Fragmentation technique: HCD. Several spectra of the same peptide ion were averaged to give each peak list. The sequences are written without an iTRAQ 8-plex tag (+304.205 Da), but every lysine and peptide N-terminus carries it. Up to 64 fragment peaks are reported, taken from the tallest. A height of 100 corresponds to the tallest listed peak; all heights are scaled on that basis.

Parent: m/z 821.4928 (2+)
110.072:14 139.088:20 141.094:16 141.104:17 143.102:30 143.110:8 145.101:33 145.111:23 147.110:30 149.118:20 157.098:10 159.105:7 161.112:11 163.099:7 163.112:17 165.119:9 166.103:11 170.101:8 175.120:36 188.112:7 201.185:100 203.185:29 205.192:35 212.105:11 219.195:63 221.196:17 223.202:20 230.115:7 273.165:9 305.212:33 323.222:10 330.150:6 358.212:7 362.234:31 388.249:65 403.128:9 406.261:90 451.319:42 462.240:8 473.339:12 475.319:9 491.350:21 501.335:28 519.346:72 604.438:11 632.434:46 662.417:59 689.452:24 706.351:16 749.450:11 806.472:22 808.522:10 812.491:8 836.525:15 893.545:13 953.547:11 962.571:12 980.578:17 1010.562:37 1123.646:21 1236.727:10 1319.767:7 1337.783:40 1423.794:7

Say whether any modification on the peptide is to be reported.
No, there is none to report.

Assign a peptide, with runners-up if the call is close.
1. TIIGFGSPNK, 0.99

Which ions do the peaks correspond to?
{"intact tag": 305.212, "b1": 406.261, "y1": 451.319, "a2": 491.350, "b2-H2O": 501.335, "b2": 519.346, "a3": 604.438, "b3": 632.434, "y3": 662.417, "b4": 689.452, "y4": 749.450, "y5": 806.472, "a5": 808.522, "precursor-H2O(2+)": 812.491, "b5": 836.525, "b6": 893.545, "y6": 953.547, "b7-H2O": 962.571, "b7": 980.578, "y7": 1010.562, "y8": 1123.646, "y9": 1236.727}

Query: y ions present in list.
y1, y3, y4, y5, y6, y7, y8 and y9.

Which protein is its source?
Transketolase 1 (tktA, P27302), residues 245 to 254.

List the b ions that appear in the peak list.
b1, b2, b3, b4, b5, b6 and b7.

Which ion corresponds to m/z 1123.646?
The peak at m/z 1123.646 is assigned to y8, which represents the last 8 residues (IGFGSPNK), charge 1+.